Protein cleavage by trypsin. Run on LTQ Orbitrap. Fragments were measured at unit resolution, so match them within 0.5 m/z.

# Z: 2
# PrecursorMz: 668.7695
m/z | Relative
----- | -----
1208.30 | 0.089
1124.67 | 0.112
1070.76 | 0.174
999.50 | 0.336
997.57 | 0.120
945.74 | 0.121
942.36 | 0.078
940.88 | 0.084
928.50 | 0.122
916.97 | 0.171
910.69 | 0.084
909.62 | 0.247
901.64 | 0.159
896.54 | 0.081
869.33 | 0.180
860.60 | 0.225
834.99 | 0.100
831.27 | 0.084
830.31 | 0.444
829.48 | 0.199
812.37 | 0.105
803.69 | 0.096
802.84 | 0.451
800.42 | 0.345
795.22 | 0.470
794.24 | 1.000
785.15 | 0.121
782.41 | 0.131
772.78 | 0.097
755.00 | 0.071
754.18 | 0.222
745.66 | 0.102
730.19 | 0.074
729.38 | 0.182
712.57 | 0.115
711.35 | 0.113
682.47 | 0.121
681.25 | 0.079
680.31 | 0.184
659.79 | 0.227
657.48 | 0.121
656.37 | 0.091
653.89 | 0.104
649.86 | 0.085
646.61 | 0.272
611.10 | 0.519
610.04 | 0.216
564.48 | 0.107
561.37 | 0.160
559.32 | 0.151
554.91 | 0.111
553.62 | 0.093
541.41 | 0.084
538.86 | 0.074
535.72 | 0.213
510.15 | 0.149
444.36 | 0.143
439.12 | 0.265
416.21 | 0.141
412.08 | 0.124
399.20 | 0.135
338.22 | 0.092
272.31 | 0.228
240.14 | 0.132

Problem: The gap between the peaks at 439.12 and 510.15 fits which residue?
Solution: The gap comes to 71.03. The residue that fits is alanine (A), residue mass 71.04.

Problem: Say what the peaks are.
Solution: 240.14 [b3-H3PO4]; 272.31 [y2]; 338.22 [b3]; 439.12 [y3]; 444.36 [b5-H3PO4]; 510.15 [y4]; 535.72 [y10^2]; 559.32 [b6-H3PO4]; 659.79 [precursor-H2O^2]; 680.31 [y6]; 681.25 [y6 M+1]; 729.38 [b8-H3PO4]; 730.19 [b8-H3PO4 M+1]; 800.42 [b9-H3PO4]; 942.36 [y8]; 999.50 [y9]

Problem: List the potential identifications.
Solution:
* S[+79.9663]VAGFDGIAS[+79.9663]PR [99%]